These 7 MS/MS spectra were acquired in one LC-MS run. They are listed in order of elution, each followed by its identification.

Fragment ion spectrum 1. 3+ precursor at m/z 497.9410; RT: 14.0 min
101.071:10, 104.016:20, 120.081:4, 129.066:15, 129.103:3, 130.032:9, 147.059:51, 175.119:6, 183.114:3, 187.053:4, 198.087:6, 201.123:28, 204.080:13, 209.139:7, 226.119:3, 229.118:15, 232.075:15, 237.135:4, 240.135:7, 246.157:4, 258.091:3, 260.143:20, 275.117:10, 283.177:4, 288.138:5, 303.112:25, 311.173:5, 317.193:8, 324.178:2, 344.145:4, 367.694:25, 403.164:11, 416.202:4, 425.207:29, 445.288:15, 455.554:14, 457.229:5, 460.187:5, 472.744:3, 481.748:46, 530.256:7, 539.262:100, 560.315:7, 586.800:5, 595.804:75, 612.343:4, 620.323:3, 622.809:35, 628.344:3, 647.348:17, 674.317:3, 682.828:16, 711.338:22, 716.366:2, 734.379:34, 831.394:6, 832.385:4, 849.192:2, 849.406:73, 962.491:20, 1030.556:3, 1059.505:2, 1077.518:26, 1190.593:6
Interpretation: HVPQTGFITHQVK (probable, 90%)
Share of listed intensity explained: 4%
Order not fixed by the main ion series: H1-V2, P3-Q4, T5-G6, F7-I8, T9-K13
Annotation: 612.343 [y5] | 1030.556 [y9] | 628.344 [y11++] | 237.135 [b2] | 620.323 [b6] | 129.103 [y1-H2O] | 209.139 [a2] | 101.071 [Imm-Q] | 120.081 [Imm-F]

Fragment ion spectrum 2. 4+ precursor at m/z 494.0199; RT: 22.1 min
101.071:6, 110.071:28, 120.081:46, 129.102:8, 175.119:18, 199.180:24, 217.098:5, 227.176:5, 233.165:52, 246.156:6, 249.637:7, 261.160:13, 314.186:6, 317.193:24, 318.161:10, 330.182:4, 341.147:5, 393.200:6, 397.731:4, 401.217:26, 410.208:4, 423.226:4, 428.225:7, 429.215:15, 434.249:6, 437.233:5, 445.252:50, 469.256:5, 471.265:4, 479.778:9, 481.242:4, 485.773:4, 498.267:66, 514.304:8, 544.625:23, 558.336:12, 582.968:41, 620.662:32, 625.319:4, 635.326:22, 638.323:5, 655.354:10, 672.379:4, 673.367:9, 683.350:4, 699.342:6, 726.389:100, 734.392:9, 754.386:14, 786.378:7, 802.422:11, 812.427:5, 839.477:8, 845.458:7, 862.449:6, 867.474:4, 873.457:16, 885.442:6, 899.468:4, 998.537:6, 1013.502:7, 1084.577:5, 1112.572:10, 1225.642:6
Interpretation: ILDARENLSVQVHPPER (secure, 99%)
Share of listed intensity explained: 36%
Order not fixed by the main ion series: A4-N7, L8-V10, P15-E16
Annotation: 175.119 [y1] | 401.217 [y3] | 498.267 [y4] | 249.637 [y4++] | 635.326 [y5] | 734.392 [y6] | 862.449 [y7] | 544.625 [y14+++] | 582.968 [y15+++] | 620.662 [y16+++] | 227.176 [b2] | 812.427 [b7] | 481.242 [y4-NH3] | 199.180 [a2] | 101.071 [Imm-Q] | 110.071 [Imm-H]

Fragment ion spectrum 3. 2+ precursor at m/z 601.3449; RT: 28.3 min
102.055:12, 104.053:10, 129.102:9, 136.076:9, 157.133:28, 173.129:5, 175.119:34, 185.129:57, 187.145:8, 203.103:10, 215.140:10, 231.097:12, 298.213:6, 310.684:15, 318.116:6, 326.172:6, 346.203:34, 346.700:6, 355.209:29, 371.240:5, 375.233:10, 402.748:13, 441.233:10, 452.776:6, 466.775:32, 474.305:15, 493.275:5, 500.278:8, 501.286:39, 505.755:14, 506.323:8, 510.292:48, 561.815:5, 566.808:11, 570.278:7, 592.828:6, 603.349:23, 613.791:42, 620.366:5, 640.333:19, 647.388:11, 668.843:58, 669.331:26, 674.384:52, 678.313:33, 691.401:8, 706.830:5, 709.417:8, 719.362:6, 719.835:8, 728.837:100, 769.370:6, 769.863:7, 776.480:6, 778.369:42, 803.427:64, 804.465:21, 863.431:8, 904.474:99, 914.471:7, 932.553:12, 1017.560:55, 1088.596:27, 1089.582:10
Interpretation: IALTEAEVSLR (secure, 99%)
Share of listed intensity explained: 44%
Order not fixed by the main ion series: S9-L10
Annotation: 175.119 [y1] | 375.233 [y3] | 474.305 [y4] | 603.349 [y5] | 674.384 [y6] | 803.427 [y7] | 904.474 [y8] | 1017.560 [y9] | 1088.596 [y10] | 185.129 [b2] | 298.213 [b3] | 500.278 [y9-H2O++] | 510.292 [b5-H2O] | 157.133 [a2] | 592.828 [parent-NH3++] | 187.145 [int. LT-CO] | 203.103 [int. TE-CO] | 215.140 [int. LT] | 231.097 [int. TE] | 102.055 [Imm-E]

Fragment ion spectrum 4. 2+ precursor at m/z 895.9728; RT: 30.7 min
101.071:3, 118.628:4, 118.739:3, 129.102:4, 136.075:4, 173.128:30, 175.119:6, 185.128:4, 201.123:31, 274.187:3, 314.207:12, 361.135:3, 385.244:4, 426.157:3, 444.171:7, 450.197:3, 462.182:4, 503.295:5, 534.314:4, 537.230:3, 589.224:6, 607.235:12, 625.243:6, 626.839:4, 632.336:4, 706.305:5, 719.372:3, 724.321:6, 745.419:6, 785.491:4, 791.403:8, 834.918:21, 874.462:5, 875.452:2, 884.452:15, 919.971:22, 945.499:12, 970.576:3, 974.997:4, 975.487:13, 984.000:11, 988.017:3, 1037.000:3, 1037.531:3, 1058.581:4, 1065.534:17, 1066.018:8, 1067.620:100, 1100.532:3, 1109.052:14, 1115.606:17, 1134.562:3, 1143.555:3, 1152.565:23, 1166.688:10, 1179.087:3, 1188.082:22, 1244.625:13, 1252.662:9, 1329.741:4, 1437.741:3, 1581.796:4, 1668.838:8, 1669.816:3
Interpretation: SSDATYVPGGAPSIVTLR (probable, 90%)
Share of listed intensity explained: 30%
Order not fixed by the main ion series: S1-A4, G9-A11, P12-L17
Annotation: 175.119 [y1] | 785.491 [y7] | 970.576 [y10] | 1067.620 [y11] | 534.314 [y11++] | 1166.688 [y12] | 1329.741 [y13] | 361.135 [b4] | 462.182 [b5] | 625.243 [b6] | 724.321 [b7] | 444.171 [b5-H2O] | 607.235 [b6-H2O] | 706.305 [b7-H2O] | 136.075 [Imm-Y]
Looks chimeric with: TVIASSYQAVSGSGQHGIAELETQVR, charge 3, m/z 896.79; its peaks: 201.123 [b2] | 274.187 [y2] | 314.207 [b3] | 385.244 [b4] | 503.295 [y4] | 632.336 [y5] | 745.419 [y6] | 874.462 [y7] | 945.499 [y8] | 1058.581 [y9] | 1115.606 [y10] | 1252.662 [y11] | 1437.741 [y13] | 1581.796 [y15] | 1668.838 [y16]

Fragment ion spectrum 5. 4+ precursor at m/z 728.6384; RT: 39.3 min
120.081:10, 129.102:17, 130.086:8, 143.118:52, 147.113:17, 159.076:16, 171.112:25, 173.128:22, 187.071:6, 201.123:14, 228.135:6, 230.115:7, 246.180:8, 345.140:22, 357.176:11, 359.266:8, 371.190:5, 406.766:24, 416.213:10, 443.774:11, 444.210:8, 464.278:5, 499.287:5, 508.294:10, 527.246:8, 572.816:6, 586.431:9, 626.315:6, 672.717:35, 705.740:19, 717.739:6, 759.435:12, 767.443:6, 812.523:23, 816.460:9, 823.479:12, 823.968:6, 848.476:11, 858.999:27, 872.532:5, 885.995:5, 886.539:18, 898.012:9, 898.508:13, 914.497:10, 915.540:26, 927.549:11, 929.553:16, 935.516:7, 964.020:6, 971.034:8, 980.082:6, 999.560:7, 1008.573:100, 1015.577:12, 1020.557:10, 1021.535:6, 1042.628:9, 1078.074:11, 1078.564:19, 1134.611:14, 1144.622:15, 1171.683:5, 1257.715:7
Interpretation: TGADVTVLDNMVYGHAGALVDPEVKLVK (secure, 99%)
Share of listed intensity explained: 31%
Order not fixed by the main ion series: T1-G2, T6-V7, N10-M11, Y13-V20, P22-E23, V24-K25
Annotation: 147.113 [y1] | 246.180 [y2] | 359.266 [y3] | 586.431 [y5] | 812.523 [y7] | 406.766 [y7++] | 927.549 [y8] | 464.278 [y8++] | 848.476 [y16++] | 898.012 [y17++] | 1020.557 [y19++] | 1078.074 [y20++] | 1134.611 [y21++] | 159.076 [b2] | 230.115 [b3] | 345.140 [b4] | 444.210 [b5] | 129.102 [y1-H2O] | 130.086 [y1-NH3] | 527.246 [b6-H2O] | 626.315 [b7-H2O] | 416.213 [a5] | 898.508 [y17++ isotope]

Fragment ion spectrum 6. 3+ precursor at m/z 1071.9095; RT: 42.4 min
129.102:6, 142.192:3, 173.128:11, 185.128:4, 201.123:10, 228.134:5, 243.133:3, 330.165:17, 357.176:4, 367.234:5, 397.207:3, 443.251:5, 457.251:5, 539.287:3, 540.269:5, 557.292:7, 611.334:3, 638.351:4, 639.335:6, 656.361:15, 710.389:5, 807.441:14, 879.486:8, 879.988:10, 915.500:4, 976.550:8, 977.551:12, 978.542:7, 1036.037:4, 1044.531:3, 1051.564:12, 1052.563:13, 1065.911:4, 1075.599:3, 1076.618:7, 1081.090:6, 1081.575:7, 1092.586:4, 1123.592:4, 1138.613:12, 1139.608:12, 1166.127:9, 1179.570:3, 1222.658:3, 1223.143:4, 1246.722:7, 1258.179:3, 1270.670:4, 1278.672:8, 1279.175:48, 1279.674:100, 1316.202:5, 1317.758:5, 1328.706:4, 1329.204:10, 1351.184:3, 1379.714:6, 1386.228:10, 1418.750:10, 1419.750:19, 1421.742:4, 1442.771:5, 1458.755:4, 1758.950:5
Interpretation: ALISAGADALFIDAATGHTTRVMDVVSNLRK (probable, 90%)
Share of listed intensity explained: 13%
Order not fixed by the main ion series: A1-L2, S4-A5, A7-D8, A14-K31
Annotation: 978.542 [y18++] | 1036.037 [y19++] | 1092.586 [y20++] | 1166.127 [y21++] | 1222.658 [y22++] | 1258.179 [y23++] | 1351.184 [y25++] | 1379.714 [y26++] | 1458.755 [y28++] | 185.128 [b2] | 129.102 [y1-H2O] | 457.251 [y8-NH3++] | 1044.531 [y9-NH3] | 367.234 [b4-H2O] | 1065.911 [parent-H2O+++]
Looks chimeric with: SLELNVPEGIGLSGEKGIPAQAPFPGPYFVK, charge 3, m/z 1071.24; its peaks: 201.123 [b2] | 330.165 [b3] | 443.251 [b4] | 557.292 [b5] | 656.361 [b6] | 710.389 [y6] | 807.441 [y7] | 1051.564 [y9] | 1052.563 [b10] | 1418.750 [y13]

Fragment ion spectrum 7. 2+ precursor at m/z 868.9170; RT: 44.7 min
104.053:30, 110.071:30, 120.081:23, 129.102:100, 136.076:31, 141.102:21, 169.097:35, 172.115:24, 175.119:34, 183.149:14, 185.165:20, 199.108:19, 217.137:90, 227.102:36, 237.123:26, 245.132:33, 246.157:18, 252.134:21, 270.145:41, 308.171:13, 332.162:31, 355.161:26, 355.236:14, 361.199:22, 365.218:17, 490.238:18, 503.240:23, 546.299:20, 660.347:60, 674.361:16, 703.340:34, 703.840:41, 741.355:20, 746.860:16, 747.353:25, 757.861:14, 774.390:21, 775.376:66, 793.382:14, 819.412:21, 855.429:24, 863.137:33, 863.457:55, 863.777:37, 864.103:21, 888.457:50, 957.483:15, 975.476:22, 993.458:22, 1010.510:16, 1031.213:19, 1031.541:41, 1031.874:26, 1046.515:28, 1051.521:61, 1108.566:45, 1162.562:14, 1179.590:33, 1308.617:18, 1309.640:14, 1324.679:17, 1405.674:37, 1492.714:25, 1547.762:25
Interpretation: MISPEQYIDGLEWR (secure, 99%)
Share of listed intensity explained: 41%
Order not fixed by the main ion series: M1-I2, G10-L11
Annotation: 175.119 [y1] | 361.199 [y2] | 490.238 [y3] | 660.347 [y5] | 775.376 [y6] | 888.457 [y7] | 1051.521 [y8] | 1179.590 [y9] | 1308.617 [y10] | 1405.674 [y11] | 703.340 [y11++] | 1492.714 [y12] | 746.860 [y12++] | 245.132 [b2] | 332.162 [b3] | 1162.562 [y9-NH3] | 217.137 [a2] | 355.161 [int. PEQ] | 104.053 [Imm-M] | 136.076 [Imm-Y] | 703.840 [y11++ isotope]

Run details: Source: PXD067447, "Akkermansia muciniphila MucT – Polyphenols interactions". In terms of species, the sample is from Akkermansia muciniphila ATCC BAA-835. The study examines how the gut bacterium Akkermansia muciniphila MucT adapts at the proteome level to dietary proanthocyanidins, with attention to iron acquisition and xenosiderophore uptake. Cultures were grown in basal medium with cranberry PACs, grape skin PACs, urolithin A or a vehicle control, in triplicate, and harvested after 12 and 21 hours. Recorded for this sample: strain: MucT (ATCC BAA-835); material: cells; medium: basal medium; treatment: vehicle control; time: 12 h. The proteins were cleaved with trypsin. Acquired on Orbitrap Exploris 480 with HCD.